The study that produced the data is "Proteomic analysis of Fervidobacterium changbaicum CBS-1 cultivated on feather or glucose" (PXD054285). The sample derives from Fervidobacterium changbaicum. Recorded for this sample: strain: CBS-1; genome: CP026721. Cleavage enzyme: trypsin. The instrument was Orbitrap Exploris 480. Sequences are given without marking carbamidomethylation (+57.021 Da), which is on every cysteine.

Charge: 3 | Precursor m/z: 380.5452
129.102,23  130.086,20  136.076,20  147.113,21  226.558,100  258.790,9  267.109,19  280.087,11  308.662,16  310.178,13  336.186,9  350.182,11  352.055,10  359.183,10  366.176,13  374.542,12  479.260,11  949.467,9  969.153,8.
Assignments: {"y1-H2O+": 129.10, "y1+": 147.11, "y1-NH3+": 130.09, "imm. Y": 136.08, "b2+": 267.11, "b5++": 308.66, "b3+": 366.18, "y2+": 310.18, "parent-H2O+++": 374.54, "b6-H2O++": 350.18, "b4+": 479.26, "b6++": 359.18}
Best match: HEVIHTLYK, 0.99
Elemental formula: C53H82N14O14; Mass error: +0.2 ppm; Bond coverage: 7 of 8; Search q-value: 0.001; Specificity: one end was not made by the enzyme; Residues whose order the peaks leave open: H1-E2